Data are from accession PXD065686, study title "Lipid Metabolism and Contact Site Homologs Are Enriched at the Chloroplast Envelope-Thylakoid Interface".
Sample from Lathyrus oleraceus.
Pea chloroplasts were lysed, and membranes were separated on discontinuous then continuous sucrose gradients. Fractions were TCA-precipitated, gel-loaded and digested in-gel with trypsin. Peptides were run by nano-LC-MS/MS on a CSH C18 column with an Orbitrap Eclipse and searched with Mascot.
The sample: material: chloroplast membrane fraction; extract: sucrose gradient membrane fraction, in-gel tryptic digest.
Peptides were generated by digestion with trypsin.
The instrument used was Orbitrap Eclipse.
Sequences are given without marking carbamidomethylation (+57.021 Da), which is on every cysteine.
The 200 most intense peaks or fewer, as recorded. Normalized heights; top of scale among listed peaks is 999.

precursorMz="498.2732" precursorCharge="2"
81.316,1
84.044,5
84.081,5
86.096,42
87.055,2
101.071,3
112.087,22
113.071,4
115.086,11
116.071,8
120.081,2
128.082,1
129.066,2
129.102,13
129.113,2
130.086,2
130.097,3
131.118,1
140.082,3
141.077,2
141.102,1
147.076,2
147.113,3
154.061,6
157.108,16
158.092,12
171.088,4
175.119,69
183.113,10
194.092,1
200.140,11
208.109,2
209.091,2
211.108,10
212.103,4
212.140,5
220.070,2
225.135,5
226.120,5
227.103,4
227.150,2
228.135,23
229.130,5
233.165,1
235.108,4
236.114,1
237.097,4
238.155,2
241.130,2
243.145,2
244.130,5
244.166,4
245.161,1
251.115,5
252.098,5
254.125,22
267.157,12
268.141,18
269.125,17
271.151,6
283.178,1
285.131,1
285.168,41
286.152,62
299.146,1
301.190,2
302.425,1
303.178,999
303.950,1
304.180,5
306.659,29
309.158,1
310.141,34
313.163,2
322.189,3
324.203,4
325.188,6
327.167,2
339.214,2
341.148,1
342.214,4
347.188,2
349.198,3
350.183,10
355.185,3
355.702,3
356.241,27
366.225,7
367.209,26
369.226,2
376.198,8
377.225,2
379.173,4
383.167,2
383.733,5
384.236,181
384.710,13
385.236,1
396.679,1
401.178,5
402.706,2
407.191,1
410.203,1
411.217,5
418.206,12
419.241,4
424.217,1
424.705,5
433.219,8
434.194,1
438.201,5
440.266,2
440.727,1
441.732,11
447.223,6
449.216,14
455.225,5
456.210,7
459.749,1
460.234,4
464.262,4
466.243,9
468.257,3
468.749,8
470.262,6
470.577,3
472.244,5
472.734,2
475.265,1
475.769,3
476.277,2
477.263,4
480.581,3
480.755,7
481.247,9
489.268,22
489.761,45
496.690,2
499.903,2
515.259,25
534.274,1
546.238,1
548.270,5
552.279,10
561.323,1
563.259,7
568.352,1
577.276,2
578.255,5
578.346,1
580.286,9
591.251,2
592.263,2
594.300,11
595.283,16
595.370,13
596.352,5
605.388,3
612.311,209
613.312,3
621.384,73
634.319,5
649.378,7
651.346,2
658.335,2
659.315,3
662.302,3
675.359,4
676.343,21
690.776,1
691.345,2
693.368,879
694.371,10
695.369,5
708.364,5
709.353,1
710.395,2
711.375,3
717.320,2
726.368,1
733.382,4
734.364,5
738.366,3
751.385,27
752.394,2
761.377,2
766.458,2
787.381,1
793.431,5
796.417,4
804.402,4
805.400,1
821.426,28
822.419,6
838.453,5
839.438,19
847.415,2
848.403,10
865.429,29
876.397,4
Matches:
- LNRPPDQR, 0.99
Mods: none
Monoisotopic mass: 994.5308 Da
Explained intensity: 82%
Bonds covered: 7 of 7
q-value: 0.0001
Protein: Large ribosomal subunit protein bL17c (KIW84_054175, A0A9D5AH55)
Neutral mass: 994.532 Da
Stretches of unproven order: none
Fragment ions:
  84.044 immonium Q-NH3
  86.096 immonium L/I
  87.055 immonium N
  101.071 immonium Q
  112.087 immonium R-NH3
  129.113 immonium R
  157.108 y1-H2O
  158.092 y1-NH3
  175.119 y1
  200.140 a2
  211.108 b2-NH3
  228.135 b2
  271.151 int(NR)
  285.168 y2-H2O
  286.152 y2-NH3
  303.178 y2
  304.180 y2 13C
  306.659 y5++
  310.141 int(PPD)
  341.148 int(PDQ)
  347.188 b6++
  356.241 a3
  366.225 b3-H2O
  367.209 b3-NH3
  376.198 y6-NH3++
  384.236 b3
  384.710 y6++
  385.236 b3 13C
  401.178 y3-NH3
  402.706 b7-NH3++
  411.217 b7++
  418.206 y3
  433.219 y7-NH3++
  438.201 int(PPDQ)
  441.732 y7++
  464.262 b4-NH3
  466.243 int(RPPD)
  489.268 p-H2O++
  489.761 p-NH3++
  515.259 y4
  578.346 b5
  594.300 y5-H2O
  595.283 y5-NH3
  612.311 y5
  613.312 y5 13C
  675.359 b6-H2O
  676.343 b6-NH3
  693.368 b6
  694.371 b6 13C
  751.385 y6-NH3
  793.431 a7
  804.402 b7-NH3
  805.400 b7-NH3 13C
  821.426 b7
  865.429 y7-NH3
Likely interfering peptide: AKTPQPEPK, charge 2, m/z 498.28; its peaks: y1 147.113, y2 244.166, b3 301.190, y4 470.262, y6 695.369, b7 752.394, y7 796.417